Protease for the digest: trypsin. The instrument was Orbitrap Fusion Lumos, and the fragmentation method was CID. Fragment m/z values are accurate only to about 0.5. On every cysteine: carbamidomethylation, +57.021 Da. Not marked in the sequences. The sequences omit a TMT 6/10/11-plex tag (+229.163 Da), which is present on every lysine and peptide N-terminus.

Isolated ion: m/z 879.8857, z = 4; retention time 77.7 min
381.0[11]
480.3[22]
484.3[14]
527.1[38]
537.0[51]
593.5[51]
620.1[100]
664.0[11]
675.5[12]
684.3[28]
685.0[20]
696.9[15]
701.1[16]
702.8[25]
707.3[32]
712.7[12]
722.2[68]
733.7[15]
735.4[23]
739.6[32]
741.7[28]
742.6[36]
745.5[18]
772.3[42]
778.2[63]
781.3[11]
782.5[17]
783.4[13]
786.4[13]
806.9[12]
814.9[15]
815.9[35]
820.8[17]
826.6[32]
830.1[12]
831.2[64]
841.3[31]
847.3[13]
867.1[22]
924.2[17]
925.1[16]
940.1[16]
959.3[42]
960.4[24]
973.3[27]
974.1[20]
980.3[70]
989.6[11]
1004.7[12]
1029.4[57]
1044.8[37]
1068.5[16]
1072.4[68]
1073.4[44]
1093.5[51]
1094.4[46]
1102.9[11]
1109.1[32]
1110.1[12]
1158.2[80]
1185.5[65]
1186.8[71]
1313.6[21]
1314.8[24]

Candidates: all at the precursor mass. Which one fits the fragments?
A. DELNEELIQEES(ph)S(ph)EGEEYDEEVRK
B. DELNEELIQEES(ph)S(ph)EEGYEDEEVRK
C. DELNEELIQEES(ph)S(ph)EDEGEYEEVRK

Result: C, DELNEELIQEES(ph)S(ph)EDEGEYEEVRK. b and y ions matched: 15 for A, 15 for B and 17 for C.

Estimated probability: 99%
Peaks accounted for:
593.5,y12^3 or b8^2
684.3,b4-NH3 or y9^2
701.1,b4
735.4,y15^3
778.2,y16^3
815.9,y17^3
820.8,b12-H3PO4^2 or y18-H3PO4^3
959.3,b6
960.4,b6 13C
973.3,y13^2
1072.4,b7
1073.4,b7 13C
1102.9,y15^2
1185.5,b8
1313.6,b9
1314.8,b19^2